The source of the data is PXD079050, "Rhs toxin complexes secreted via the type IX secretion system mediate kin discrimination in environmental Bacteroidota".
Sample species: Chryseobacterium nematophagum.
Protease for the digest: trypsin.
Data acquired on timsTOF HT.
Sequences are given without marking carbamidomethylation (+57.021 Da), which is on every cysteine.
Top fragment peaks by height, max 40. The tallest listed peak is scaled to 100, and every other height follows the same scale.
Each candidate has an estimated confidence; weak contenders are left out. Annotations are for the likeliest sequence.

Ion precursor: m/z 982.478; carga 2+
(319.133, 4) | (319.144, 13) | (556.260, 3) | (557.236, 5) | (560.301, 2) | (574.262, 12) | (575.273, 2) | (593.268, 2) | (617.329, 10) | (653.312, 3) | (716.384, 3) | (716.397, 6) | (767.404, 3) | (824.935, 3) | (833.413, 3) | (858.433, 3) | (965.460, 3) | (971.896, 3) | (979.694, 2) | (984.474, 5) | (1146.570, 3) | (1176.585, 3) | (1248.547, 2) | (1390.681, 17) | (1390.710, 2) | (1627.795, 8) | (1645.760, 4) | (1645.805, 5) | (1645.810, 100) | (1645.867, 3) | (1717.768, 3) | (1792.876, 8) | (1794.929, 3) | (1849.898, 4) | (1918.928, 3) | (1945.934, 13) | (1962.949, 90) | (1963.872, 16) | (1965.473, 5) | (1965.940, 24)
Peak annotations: [(560.30, "y5"), (617.33, "y6 +G"), (716.40, "y7 +V"), (1146.57, "y11"), (1390.68, "y13 +PF"), (1645.81, "y16 +PGT"), (1792.88, "y17 +F"), (1849.90, "y18 +G"), (319.14, "b3 +NGF"), (574.26, "b6 +PGT"), (1248.55, "b12"), (1627.80, "y16-H2O"), (556.26, "b6-H2O"), (557.24, "b6-NH3"), (653.31, "b7-H2O")]
Possible sequences:
* NGFPGTPFSDEVVGELNGK (90%)
PTMs: none
Molecular formula: C87H130N22O30
Bond coverage: 8 of 18
Species: Chryseobacterium nematophagum
Neutral mass: 1962.941 Da
Specificity: one end was not made by the enzyme
Order not fixed by the main ion series: P4-T6, P7-F8, S9-V12, E15-K19